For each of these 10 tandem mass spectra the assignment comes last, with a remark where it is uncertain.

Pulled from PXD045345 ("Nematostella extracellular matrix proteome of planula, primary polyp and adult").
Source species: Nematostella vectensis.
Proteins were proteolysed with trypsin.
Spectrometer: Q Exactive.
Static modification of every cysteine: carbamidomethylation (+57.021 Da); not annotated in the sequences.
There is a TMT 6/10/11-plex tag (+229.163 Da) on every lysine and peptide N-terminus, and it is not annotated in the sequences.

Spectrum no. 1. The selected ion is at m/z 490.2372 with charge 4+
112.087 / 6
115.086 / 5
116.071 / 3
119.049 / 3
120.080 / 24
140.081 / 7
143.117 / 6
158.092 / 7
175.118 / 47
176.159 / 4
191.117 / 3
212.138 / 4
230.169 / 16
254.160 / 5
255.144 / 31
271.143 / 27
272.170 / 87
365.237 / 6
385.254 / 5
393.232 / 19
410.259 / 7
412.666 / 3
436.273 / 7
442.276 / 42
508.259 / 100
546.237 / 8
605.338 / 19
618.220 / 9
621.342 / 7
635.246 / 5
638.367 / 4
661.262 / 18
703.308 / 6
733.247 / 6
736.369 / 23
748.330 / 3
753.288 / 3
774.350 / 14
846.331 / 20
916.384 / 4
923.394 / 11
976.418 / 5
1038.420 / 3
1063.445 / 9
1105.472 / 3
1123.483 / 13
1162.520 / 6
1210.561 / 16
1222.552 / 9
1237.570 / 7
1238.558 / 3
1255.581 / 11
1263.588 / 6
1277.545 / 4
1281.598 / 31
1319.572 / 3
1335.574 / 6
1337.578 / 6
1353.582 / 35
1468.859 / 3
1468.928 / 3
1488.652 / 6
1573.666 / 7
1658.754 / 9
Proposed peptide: YDLDVFAFDYGIPR with a potassium ion in place of a proton (+37.956 Da) (unlocalised), 0.90
Fragment matches:
112.087 / 6 imm R-NH3
115.086 / 5 unassigned
116.071 / 3 unassigned
119.049 / 3 unassigned
120.080 / 24 imm F
140.081 / 7 unassigned
143.117 / 6 unassigned
158.092 / 7 y1-NH3
175.118 / 47 y1
176.159 / 4 unassigned
191.117 / 3 unassigned
212.138 / 4 unassigned
230.169 / 16 cleaved tag
254.160 / 5 y2-H2O
255.144 / 31 y2-NH3
271.143 / 27 unassigned
272.170 / 87 y2
365.237 / 6 a1
385.254 / 5 y3
393.232 / 19 b1
410.259 / 7 unassigned
412.666 / 3 unassigned
436.273 / 7 unassigned
442.276 / 42 y4
508.259 / 100 b2
546.237 / 8 unassigned
605.338 / 19 y5
618.220 / 9 unassigned
621.342 / 7 b3
635.246 / 5 unassigned
638.367 / 4 unassigned
661.262 / 18 unassigned
703.308 / 6 unassigned
733.247 / 6 unassigned
736.369 / 23 b4
748.330 / 3 unassigned
753.288 / 3 unassigned
774.350 / 14 y13-H2O++
846.331 / 20 unassigned
916.384 / 4 unassigned
923.394 / 11 unassigned
976.418 / 5 y8
1038.420 / 3 unassigned
1063.445 / 9 unassigned
1105.472 / 3 y9-H2O
1123.483 / 13 y9
1162.520 / 6 unassigned
1210.561 / 16 unassigned
1222.552 / 9 y10
1237.570 / 7 unassigned
1238.558 / 3 unassigned
1255.581 / 11 unassigned
1263.588 / 6 unassigned
1277.545 / 4 unassigned
1281.598 / 31 unassigned
1319.572 / 3 y11-H2O
1335.574 / 6 b9-H2O
1337.578 / 6 y11
1353.582 / 35 b9
1468.859 / 3 unassigned
1468.928 / 3 unassigned
1488.652 / 6 unassigned
1573.666 / 7 b11
1658.754 / 9 unassigned

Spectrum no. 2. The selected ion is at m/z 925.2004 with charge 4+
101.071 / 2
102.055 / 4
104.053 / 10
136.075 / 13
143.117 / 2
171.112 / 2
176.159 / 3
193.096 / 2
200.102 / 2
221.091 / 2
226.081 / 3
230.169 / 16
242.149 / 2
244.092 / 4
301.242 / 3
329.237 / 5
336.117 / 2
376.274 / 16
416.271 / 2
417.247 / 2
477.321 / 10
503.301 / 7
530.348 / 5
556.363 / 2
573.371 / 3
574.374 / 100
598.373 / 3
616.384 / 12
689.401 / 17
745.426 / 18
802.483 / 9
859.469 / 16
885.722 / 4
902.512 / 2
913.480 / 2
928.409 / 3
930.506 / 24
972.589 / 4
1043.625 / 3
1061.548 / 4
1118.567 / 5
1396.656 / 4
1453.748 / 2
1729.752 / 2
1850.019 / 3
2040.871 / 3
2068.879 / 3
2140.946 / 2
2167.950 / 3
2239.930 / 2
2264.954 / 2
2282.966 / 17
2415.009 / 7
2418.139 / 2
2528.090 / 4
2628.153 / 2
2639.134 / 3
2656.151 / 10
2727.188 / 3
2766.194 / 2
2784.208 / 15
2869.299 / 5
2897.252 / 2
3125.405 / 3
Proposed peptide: VSSLENAMGYDAANNTYVDMIQAGIIDPTK, carrying a calcium ion in place of two protons (+37.947 Da) at an undetermined site, 0.90
Protein: Heat shock protein 60 (NEMVEDRAFT_v1g178049, A7RHS7)
Residues: 504-533
Organism: Nematostella vectensis
Fragment matches:
101.071 / 2 imm Q
102.055 / 4 imm E
104.053 / 10 imm M
136.075 / 13 imm Y
143.117 / 2 internal GI-CO
171.112 / 2 internal GI
176.159 / 3 unassigned
193.096 / 2 internal GY-CO
200.102 / 2 internal QA
221.091 / 2 internal GY
226.081 / 3 internal EN-H2O
230.169 / 16 cleaved tag
242.149 / 2 internal IQ
244.092 / 4 internal EN
301.242 / 3 a1
329.237 / 5 b1
336.117 / 2 unassigned
376.274 / 16 y1
416.271 / 2 b2
417.247 / 2 unassigned
477.321 / 10 y2
503.301 / 7 b3
530.348 / 5 unassigned
556.363 / 2 y3-H2O
573.371 / 3 unassigned
574.374 / 100 y3
598.373 / 3 b4-H2O
616.384 / 12 b4
689.401 / 17 y4
745.426 / 18 b5
802.483 / 9 y5
859.469 / 16 b6
885.722 / 4 unassigned
902.512 / 2 a7
913.480 / 2 b7-NH3
928.409 / 3 unassigned
930.506 / 24 b7
972.589 / 4 y7
1043.625 / 3 y8
1061.548 / 4 b8
1118.567 / 5 b9
1396.656 / 4 unassigned
1453.748 / 2 unassigned
1729.752 / 2 unassigned
1850.019 / 3 unassigned
2040.871 / 3 a17
2068.879 / 3 b17
2140.946 / 2 unassigned
2167.950 / 3 b18
2239.930 / 2 unassigned
2264.954 / 2 b19-H2O
2282.966 / 17 b19
2415.009 / 7 unassigned
2418.139 / 2 unassigned
2528.090 / 4 unassigned
2628.153 / 2 unassigned
2639.134 / 3 unassigned
2656.151 / 10 unassigned
2727.188 / 3 unassigned
2766.194 / 2 b24-NH3
2784.208 / 15 unassigned
2869.299 / 5 unassigned
2897.252 / 2 unassigned
3125.405 / 3 unassigned

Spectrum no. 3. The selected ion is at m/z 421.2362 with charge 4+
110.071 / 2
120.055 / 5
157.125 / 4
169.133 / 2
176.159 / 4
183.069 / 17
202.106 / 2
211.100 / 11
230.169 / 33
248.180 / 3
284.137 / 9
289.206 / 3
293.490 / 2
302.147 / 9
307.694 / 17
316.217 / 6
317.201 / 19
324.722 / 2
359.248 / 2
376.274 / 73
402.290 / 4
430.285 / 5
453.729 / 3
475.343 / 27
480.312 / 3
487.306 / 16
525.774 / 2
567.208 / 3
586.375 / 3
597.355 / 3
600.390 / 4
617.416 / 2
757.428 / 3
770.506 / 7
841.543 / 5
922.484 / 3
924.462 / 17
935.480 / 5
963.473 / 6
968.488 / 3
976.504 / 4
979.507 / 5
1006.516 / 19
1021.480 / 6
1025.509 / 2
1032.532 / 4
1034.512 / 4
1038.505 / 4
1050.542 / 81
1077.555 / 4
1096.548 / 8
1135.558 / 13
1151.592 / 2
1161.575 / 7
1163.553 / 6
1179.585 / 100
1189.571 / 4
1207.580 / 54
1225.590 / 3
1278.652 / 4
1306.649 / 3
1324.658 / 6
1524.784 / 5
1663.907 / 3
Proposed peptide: SLGLNPTGAEVK plus a calcium ion in place of two protons (+37.947 Da), site not determined, 0.90
Protein: EF-hand domain-containing protein (NEMVEDRAFT_v1g177611, A7RGK2)
Residues: 38-49
Organism: Nematostella vectensis
Fragment matches:
110.071 / 2 unassigned
120.055 / 5 unassigned
157.125 / 4 unassigned
169.133 / 2 unassigned
176.159 / 4 unassigned
183.069 / 17 unassigned
202.106 / 2 unassigned
211.100 / 11 unassigned
230.169 / 33 cleaved tag
248.180 / 3 unassigned
284.137 / 9 unassigned
289.206 / 3 a1
293.490 / 2 unassigned
302.147 / 9 unassigned
307.694 / 17 unassigned
316.217 / 6 unassigned
317.201 / 19 b1
324.722 / 2 unassigned
359.248 / 2 y1-NH3
376.274 / 73 y1
402.290 / 4 a2
430.285 / 5 b2
453.729 / 3 unassigned
475.343 / 27 y2
480.312 / 3 unassigned
487.306 / 16 b3
525.774 / 2 unassigned
567.208 / 3 unassigned
586.375 / 3 unassigned
597.355 / 3 unassigned
600.390 / 4 b4
617.416 / 2 unassigned
757.428 / 3 unassigned
770.506 / 7 unassigned
841.543 / 5 unassigned
922.484 / 3 unassigned
924.462 / 17 unassigned
935.480 / 5 unassigned
963.473 / 6 unassigned
968.488 / 3 y7
976.504 / 4 unassigned
979.507 / 5 unassigned
1006.516 / 19 unassigned
1021.480 / 6 unassigned
1025.509 / 2 unassigned
1032.532 / 4 unassigned
1034.512 / 4 unassigned
1038.505 / 4 unassigned
1050.542 / 81 unassigned
1077.555 / 4 unassigned
1096.548 / 8 unassigned
1135.558 / 13 unassigned
1151.592 / 2 unassigned
1161.575 / 7 unassigned
1163.553 / 6 unassigned
1179.585 / 100 a10
1189.571 / 4 b10-H2O
1207.580 / 54 b10
1225.590 / 3 unassigned
1278.652 / 4 a11
1306.649 / 3 b11
1324.658 / 6 unassigned
1524.784 / 5 unassigned
1663.907 / 3 unassigned

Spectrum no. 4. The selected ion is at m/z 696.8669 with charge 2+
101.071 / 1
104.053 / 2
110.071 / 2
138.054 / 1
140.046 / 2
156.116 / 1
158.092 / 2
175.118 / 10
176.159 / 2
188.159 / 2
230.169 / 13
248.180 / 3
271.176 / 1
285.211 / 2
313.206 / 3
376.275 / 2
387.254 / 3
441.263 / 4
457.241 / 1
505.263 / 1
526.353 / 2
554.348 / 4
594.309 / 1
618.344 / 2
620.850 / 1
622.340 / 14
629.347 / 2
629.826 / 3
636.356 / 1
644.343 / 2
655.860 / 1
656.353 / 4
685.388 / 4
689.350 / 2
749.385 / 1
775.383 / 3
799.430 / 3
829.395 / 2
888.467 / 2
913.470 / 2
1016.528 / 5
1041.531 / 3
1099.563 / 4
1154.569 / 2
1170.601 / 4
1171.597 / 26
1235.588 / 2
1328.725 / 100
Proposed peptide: M(+15.99)QLMNNQLR, 0.85
Monoisotopic mass: 1391.7216 Da
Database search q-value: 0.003
Protein: EF-hand domain-containing protein (NEMVEDRAFT_v1g247005, A7SRU9)
Residues: 66-74
Organism: Nematostella vectensis
Fragment matches:
101.071 / 1 imm Q
104.053 / 2 imm M
110.071 / 2 unassigned
138.054 / 1 unassigned
140.046 / 2 unassigned
156.116 / 1 unassigned
158.092 / 2 y1-NH3
175.118 / 10 y1
176.159 / 2 unassigned
188.159 / 2 unassigned
230.169 / 13 cleaved tag
248.180 / 3 unassigned
271.176 / 1 y2-NH3
285.211 / 2 unassigned
313.206 / 3 unassigned
376.275 / 2 unassigned
387.254 / 3 unassigned
441.263 / 4 b2-CH4SO
457.241 / 1 unassigned
505.263 / 1 b2
526.353 / 2 unassigned
554.348 / 4 b3-CH4SO
594.309 / 1 unassigned
618.344 / 2 b3
620.850 / 1 unassigned
622.340 / 14 unassigned
629.347 / 2 unassigned
629.826 / 3 unassigned
636.356 / 1 unassigned
644.343 / 2 y5
655.860 / 1 unassigned
656.353 / 4 unassigned
685.388 / 4 b4-CH4SO
689.350 / 2 unassigned
749.385 / 1 b4
775.383 / 3 y6
799.430 / 3 b5-CH4SO
829.395 / 2 unassigned
888.467 / 2 y7
913.470 / 2 b6-CH4SO
1016.528 / 5 y8
1041.531 / 3 b7-CH4SO
1099.563 / 4 unassigned
1154.569 / 2 unassigned
1170.601 / 4 unassigned
1171.597 / 26 unassigned
1235.588 / 2 unassigned
1328.725 / 100 unassigned

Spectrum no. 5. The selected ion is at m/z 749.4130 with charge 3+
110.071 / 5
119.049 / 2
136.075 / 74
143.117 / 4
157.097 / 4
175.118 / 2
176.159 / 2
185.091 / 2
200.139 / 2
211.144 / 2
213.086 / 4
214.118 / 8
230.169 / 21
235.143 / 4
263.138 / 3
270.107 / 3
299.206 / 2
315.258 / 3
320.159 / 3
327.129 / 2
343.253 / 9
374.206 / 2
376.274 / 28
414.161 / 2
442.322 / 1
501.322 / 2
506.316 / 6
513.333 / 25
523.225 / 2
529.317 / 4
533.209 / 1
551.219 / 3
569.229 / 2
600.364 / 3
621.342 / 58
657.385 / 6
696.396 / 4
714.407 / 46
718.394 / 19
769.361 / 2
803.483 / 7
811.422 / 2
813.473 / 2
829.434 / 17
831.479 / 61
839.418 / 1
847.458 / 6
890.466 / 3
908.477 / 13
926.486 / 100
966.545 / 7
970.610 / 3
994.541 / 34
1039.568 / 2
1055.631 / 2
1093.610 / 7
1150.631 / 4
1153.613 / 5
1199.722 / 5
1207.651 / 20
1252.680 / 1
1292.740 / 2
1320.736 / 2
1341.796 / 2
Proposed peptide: LYDPLYVGGIPDGGSHK, 0.99
Monoisotopic mass: 2245.2149 Da
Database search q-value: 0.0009
Protein: Laminin G domain-containing protein (NEMVEDRAFT_v1g110991, A7SAH0)
Residues: 67-83
Organism: Nematostella vectensis
Fragment matches:
110.071 / 5 imm H
119.049 / 2 unassigned
136.075 / 74 imm Y
143.117 / 4 unassigned
157.097 / 4 internal VG
175.118 / 2 unassigned
176.159 / 2 unassigned
185.091 / 2 internal DP-CO
200.139 / 2 unassigned
211.144 / 2 internal PL
213.086 / 4 internal DP
214.118 / 8 internal VGG
230.169 / 21 cleaved tag
235.143 / 4 internal YV-CO
263.138 / 3 internal YV
270.107 / 3 internal PDG
299.206 / 2 unassigned
315.258 / 3 a1
320.159 / 3 internal YVG
327.129 / 2 internal PDGG
343.253 / 9 b1
374.206 / 2 internal PLY
376.274 / 28 y1
414.161 / 2 internal PDGGS
442.322 / 1 unassigned
501.322 / 2 unassigned
506.316 / 6 b2
513.333 / 25 y2
523.225 / 2 unassigned
529.317 / 4 unassigned
533.209 / 1 unassigned
551.219 / 3 internal PDGGSH
569.229 / 2 unassigned
600.364 / 3 y3
621.342 / 58 b3
657.385 / 6 y4
696.396 / 4 y5-H2O
714.407 / 46 y5
718.394 / 19 b4
769.361 / 2 unassigned
803.483 / 7 a5
811.422 / 2 y6-H2O
813.473 / 2 b5-H2O
829.434 / 17 y6
831.479 / 61 b5
839.418 / 1 unassigned
847.458 / 6 unassigned
890.466 / 3 unassigned
908.477 / 13 y7-H2O
926.486 / 100 y7
966.545 / 7 a6
970.610 / 3 unassigned
994.541 / 34 b6
1039.568 / 2 y8
1055.631 / 2 unassigned
1093.610 / 7 b7
1150.631 / 4 b8
1153.613 / 5 y10
1199.722 / 5 unassigned
1207.651 / 20 b9
1252.680 / 1 y11
1292.740 / 2 a10
1320.736 / 2 b10
1341.796 / 2 unassigned

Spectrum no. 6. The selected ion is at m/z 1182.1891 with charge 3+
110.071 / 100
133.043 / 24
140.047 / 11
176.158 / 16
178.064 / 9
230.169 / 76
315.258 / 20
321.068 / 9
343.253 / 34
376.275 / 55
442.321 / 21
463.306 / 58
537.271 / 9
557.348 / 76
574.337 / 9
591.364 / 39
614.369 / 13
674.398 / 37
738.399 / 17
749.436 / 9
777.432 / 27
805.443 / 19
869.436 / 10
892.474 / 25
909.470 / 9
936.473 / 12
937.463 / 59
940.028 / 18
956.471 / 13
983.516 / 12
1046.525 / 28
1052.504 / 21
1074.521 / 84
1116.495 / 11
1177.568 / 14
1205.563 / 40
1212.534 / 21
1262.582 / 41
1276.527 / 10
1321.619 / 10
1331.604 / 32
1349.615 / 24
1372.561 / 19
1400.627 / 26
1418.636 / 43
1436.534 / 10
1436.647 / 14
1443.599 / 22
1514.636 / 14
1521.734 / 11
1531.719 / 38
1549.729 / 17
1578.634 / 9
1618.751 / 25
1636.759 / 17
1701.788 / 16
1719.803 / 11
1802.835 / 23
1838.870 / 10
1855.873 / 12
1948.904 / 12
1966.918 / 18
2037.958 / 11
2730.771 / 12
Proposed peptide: IVN(+0.98)GYCHMGSSLSTTQAACCCSMM(+15.99)QSK, 0.98
Monoisotopic mass: 3543.5459 Da
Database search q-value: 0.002
Protein: Uncharacterized protein (NEMVEDRAFT_v1g11770, A7SBY8)
Residues: 115-141
Organism: Nematostella vectensis
Fragment matches:
110.071 / 100 imm H
133.043 / 24 imm C(cam)
140.047 / 11 unassigned
176.158 / 16 unassigned
178.064 / 9 unassigned
230.169 / 76 cleaved tag
315.258 / 20 a1
321.068 / 9 internal CC
343.253 / 34 b1
376.275 / 55 y1
442.321 / 21 b2
463.306 / 58 y2
537.271 / 9 unassigned
557.348 / 76 b3
574.337 / 9 y3-NH3
591.364 / 39 y3
614.369 / 13 b4
674.398 / 37 y4-CH4SO
738.399 / 17 y4
749.436 / 9 a5
777.432 / 27 b5
805.443 / 19 y5-CH4SO
869.436 / 10 y5
892.474 / 25 y6-CH4SO
909.470 / 9 a6
936.473 / 12 unassigned
937.463 / 59 b6
940.028 / 18 unassigned
956.471 / 13 y6
983.516 / 12 unassigned
1046.525 / 28 a7
1052.504 / 21 y7-CH4SO
1074.521 / 84 b7
1116.495 / 11 y7
1177.568 / 14 a8
1205.563 / 40 b8
1212.534 / 21 y8-CH4SO
1262.582 / 41 b9
1276.527 / 10 y8
1321.619 / 10 a10
1331.604 / 32 b10-H2O
1349.615 / 24 b10
1372.561 / 19 y9-CH4SO
1400.627 / 26 unassigned
1418.636 / 43 b11-H2O
1436.534 / 10 unassigned
1436.647 / 14 b11
1443.599 / 22 y10-CH4SO
1514.636 / 14 y11-CH4SO
1521.734 / 11 a12
1531.719 / 38 b12-H2O
1549.729 / 17 b12
1578.634 / 9 y11
1618.751 / 25 b13-H2O
1636.759 / 17 b13
1701.788 / 16 unassigned
1719.803 / 11 b14-H2O
1802.835 / 23 unassigned
1838.870 / 10 b15
1855.873 / 12 unassigned
1948.904 / 12 b16-H2O
1966.918 / 18 b16
2037.958 / 11 b17
2730.771 / 12 unassigned

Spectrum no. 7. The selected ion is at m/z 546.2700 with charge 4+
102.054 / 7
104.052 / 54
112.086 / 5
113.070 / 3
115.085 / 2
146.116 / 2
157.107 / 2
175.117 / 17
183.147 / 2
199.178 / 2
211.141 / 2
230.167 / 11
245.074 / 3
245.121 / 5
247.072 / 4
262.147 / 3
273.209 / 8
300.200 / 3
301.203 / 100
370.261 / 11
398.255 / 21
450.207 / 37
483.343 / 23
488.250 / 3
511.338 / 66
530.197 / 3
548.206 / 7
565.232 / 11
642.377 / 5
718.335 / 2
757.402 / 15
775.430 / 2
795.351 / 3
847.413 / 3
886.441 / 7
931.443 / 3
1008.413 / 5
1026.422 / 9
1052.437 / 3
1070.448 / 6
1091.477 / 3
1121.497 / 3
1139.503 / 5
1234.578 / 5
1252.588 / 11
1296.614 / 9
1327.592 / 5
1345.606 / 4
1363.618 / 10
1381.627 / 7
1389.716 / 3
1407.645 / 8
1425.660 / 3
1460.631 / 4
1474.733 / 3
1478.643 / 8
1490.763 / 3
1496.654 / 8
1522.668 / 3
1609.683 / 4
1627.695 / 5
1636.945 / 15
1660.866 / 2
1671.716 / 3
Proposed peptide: unidentified

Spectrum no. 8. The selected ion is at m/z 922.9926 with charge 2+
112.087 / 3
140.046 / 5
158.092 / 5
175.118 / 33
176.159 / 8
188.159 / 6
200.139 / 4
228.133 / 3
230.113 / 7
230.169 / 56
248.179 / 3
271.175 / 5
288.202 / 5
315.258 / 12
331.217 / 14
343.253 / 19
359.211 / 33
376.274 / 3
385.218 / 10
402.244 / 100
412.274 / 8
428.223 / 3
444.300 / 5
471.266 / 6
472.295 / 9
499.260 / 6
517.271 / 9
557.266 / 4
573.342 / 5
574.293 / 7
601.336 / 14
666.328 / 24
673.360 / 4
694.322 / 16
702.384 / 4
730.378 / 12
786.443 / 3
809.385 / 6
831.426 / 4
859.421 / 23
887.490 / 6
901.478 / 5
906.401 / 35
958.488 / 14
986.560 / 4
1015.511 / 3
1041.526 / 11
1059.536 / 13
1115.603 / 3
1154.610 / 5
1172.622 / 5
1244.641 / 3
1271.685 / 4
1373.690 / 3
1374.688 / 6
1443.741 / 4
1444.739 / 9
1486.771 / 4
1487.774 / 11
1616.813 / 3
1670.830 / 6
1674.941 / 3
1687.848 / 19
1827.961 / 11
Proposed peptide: ELEEEVTLVGN(+0.98)NLR, 0.99
Monoisotopic mass: 1843.9730 Da
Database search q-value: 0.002
Protein: Tropomyosin (NEMVEDRAFT_v1g237239, Q6S5G5)
Residues: 150-163
Organism: Nematostella vectensis
Fragment matches:
112.087 / 3 imm R-NH3
140.046 / 5 unassigned
158.092 / 5 y1-NH3
175.118 / 33 y1
176.159 / 8 unassigned
188.159 / 6 unassigned
200.139 / 4 internal NL-CO
228.133 / 3 internal NL
230.113 / 7 unassigned
230.169 / 56 cleaved tag
248.179 / 3 unassigned
271.175 / 5 y2-NH3
288.202 / 5 y2
315.258 / 12 unassigned
331.217 / 14 a1
343.253 / 19 unassigned
359.211 / 33 b1
376.274 / 3 unassigned
385.218 / 10 y3-NH3
402.244 / 100 y3
412.274 / 8 unassigned
428.223 / 3 unassigned
444.300 / 5 a2
471.266 / 6 unassigned
472.295 / 9 b2
499.260 / 6 y4-H2O
517.271 / 9 y4
557.266 / 4 y5-NH3
573.342 / 5 a3
574.293 / 7 y5
601.336 / 14 b3
666.328 / 24 unassigned
673.360 / 4 y6
694.322 / 16 unassigned
702.384 / 4 a4
730.378 / 12 b4
786.443 / 3 y7
809.385 / 6 unassigned
831.426 / 4 a5
859.421 / 23 b5
887.490 / 6 y8
901.478 / 5 unassigned
906.401 / 35 unassigned
958.488 / 14 b6
986.560 / 4 y9
1015.511 / 3 unassigned
1041.526 / 11 b7-H2O
1059.536 / 13 b7
1115.603 / 3 y10
1154.610 / 5 b8-H2O
1172.622 / 5 b8
1244.641 / 3 y11
1271.685 / 4 b9
1373.690 / 3 y12
1374.688 / 6 unassigned
1443.741 / 4 b11
1444.739 / 9 unassigned
1486.771 / 4 y13
1487.774 / 11 unassigned
1616.813 / 3 unassigned
1670.830 / 6 unassigned
1674.941 / 3 unassigned
1687.848 / 19 unassigned
1827.961 / 11 unassigned

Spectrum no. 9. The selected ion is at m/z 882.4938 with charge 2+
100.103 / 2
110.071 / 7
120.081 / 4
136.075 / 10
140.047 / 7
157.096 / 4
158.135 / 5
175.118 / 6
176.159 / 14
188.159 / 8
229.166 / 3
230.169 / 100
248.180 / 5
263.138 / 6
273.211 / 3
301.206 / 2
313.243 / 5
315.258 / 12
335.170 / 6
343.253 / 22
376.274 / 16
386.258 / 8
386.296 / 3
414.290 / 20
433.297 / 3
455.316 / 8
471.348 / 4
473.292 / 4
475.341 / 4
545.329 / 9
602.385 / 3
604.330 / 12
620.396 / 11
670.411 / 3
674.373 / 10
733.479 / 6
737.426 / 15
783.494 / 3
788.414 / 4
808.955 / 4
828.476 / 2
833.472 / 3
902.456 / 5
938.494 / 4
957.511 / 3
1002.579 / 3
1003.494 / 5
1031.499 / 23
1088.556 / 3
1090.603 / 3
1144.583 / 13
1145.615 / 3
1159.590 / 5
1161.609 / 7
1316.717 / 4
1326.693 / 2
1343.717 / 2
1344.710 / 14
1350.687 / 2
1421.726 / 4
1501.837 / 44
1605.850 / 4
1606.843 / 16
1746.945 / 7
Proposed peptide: LAMENNEIKPF, 0.99
Monoisotopic mass: 1762.9693 Da
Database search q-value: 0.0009
Protein: GB1/RHD3-type G domain-containing protein (NEMVEDRAFT_v1g99345, A7RZT7)
Residues: 172-182
Organism: Nematostella vectensis
Fragment matches:
100.103 / 2 unassigned
110.071 / 7 unassigned
120.081 / 4 imm F
136.075 / 10 unassigned
140.047 / 7 unassigned
157.096 / 4 unassigned
158.135 / 5 unassigned
175.118 / 6 unassigned
176.159 / 14 unassigned
188.159 / 8 unassigned
229.166 / 3 unassigned
230.169 / 100 cleaved tag
248.180 / 5 unassigned
263.138 / 6 y2
273.211 / 3 unassigned
301.206 / 2 unassigned
313.243 / 5 unassigned
315.258 / 12 a1
335.170 / 6 unassigned
343.253 / 22 b1
376.274 / 16 unassigned
386.258 / 8 unassigned
386.296 / 3 a2
414.290 / 20 b2
433.297 / 3 unassigned
455.316 / 8 unassigned
471.348 / 4 unassigned
473.292 / 4 unassigned
475.341 / 4 unassigned
545.329 / 9 b3
602.385 / 3 y3-H2O
604.330 / 12 unassigned
620.396 / 11 y3
670.411 / 3 unassigned
674.373 / 10 b4
733.479 / 6 y4
737.426 / 15 unassigned
783.494 / 3 unassigned
788.414 / 4 b5
808.955 / 4 unassigned
828.476 / 2 unassigned
833.472 / 3 unassigned
902.456 / 5 b6
938.494 / 4 unassigned
957.511 / 3 unassigned
1002.579 / 3 unassigned
1003.494 / 5 unassigned
1031.499 / 23 b7
1088.556 / 3 unassigned
1090.603 / 3 y7
1144.583 / 13 b8
1145.615 / 3 unassigned
1159.590 / 5 unassigned
1161.609 / 7 unassigned
1316.717 / 4 unassigned
1326.693 / 2 unassigned
1343.717 / 2 unassigned
1344.710 / 14 unassigned
1350.687 / 2 y9
1421.726 / 4 y10
1501.837 / 44 b9
1605.850 / 4 unassigned
1606.843 / 16 unassigned
1746.945 / 7 unassigned

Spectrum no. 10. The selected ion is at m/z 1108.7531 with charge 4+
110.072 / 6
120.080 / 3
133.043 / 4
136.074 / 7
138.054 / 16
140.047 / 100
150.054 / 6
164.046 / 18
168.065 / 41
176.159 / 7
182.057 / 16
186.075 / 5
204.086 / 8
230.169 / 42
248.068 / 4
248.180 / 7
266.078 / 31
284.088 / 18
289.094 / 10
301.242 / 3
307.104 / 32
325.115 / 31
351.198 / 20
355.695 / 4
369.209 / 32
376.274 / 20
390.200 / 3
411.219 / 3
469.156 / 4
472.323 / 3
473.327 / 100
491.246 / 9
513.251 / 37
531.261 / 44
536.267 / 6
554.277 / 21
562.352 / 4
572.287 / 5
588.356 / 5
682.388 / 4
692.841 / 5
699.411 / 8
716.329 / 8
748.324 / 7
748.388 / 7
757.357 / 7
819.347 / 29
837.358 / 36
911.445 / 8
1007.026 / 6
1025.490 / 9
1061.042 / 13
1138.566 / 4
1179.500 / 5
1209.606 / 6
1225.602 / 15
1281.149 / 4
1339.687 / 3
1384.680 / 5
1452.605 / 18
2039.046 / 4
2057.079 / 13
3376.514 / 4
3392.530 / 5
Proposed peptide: VM(+15.99)PHISAEDLLSCCETCGMGCNGGYPESAWDHWK at M+3, 0.30; alternatively VM(+15.99)PHISAEDLLSCCETCGMGCN(+0.98)GGYPESAWDHWK at M+2, 0.15; alternatively VMP(+15.99)HISAEDLLSCCETCGMGCNGGYPESAWDHWK at M+3, 0.10
Fragment matches, taking the likeliest candidate:
110.072 / 6 imm H
120.080 / 3 unassigned
133.043 / 4 imm C(cam)
136.074 / 7 imm Y
138.054 / 16 unassigned
140.047 / 100 unassigned
150.054 / 6 unassigned
164.046 / 18 unassigned
168.065 / 41 unassigned
176.159 / 7 unassigned
182.057 / 16 unassigned
186.075 / 5 unassigned
204.086 / 8 unassigned
230.169 / 42 cleaved tag
248.068 / 4 unassigned
248.180 / 7 unassigned
266.078 / 31 unassigned
284.088 / 18 unassigned
289.094 / 10 unassigned
301.242 / 3 a1
307.104 / 32 unassigned
325.115 / 31 unassigned
351.198 / 20 unassigned
355.695 / 4 b4++
369.209 / 32 unassigned
376.274 / 20 y1
390.200 / 3 unassigned
411.219 / 3 unassigned
469.156 / 4 unassigned
472.323 / 3 unassigned
473.327 / 100 unassigned
491.246 / 9 unassigned
513.251 / 37 unassigned
531.261 / 44 unassigned
536.267 / 6 unassigned
554.277 / 21 unassigned
562.352 / 4 y2
572.287 / 5 unassigned
588.356 / 5 unassigned
682.388 / 4 y3-NH3
692.841 / 5 y9++
699.411 / 8 y3
716.329 / 8 unassigned
748.324 / 7 unassigned
748.388 / 7 unassigned
757.357 / 7 unassigned
819.347 / 29 unassigned
837.358 / 36 unassigned
911.445 / 8 unassigned
1007.026 / 6 unassigned
1025.490 / 9 unassigned
1061.042 / 13 unassigned
1138.566 / 4 unassigned
1179.500 / 5 unassigned
1209.606 / 6 unassigned
1225.602 / 15 b9
1281.149 / 4 unassigned
1339.687 / 3 unassigned
1384.680 / 5 y9
1452.605 / 18 unassigned
2039.046 / 4 unassigned
2057.079 / 13 unassigned
3376.514 / 4 unassigned
3392.530 / 5 unassigned